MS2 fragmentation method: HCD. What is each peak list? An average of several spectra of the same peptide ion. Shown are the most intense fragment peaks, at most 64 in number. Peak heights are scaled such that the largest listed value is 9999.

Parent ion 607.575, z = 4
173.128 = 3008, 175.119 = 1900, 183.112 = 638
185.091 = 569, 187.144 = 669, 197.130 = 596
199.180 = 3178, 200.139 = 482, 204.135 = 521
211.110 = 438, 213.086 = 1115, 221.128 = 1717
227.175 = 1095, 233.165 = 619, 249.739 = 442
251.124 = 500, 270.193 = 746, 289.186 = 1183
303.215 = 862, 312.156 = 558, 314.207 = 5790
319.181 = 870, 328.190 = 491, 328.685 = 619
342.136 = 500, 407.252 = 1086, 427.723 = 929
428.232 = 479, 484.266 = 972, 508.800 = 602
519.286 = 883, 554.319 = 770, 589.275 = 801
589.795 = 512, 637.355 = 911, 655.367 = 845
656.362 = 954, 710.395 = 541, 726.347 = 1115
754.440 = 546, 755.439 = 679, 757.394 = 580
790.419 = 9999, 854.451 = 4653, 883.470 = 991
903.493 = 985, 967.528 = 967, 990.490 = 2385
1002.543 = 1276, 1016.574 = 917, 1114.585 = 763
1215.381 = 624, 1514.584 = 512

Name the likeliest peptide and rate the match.
LRHFTVETEVTFLPTHTDRK
Probability: 99%
Competing matches: n/a

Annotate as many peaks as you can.
y2 at 303.22, y4 at 519.29, y5 at 656.36, y5++ at 328.69, y6 at 757.39, y7 at 854.45, y7++ at 427.72, y8 at 967.53, y8++ at 484.27, y9 at 1114.59, b2 at 270.19, b3 at 407.25, b3++ at 204.14, b4 at 554.32, b5 at 655.37, b5++ at 328.19, b6 at 754.44, b7 at 883.47, b5-H2O at 637.36, b5-H2O++ at 319.18, y7++ M+1 at 428.23

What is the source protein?
Bifunctional uridylyltransferase/uridylyl-removing enzyme (glnD, P27249), residues 795 to 814.

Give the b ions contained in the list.
b2, b3, b4, b5, b6 and b7.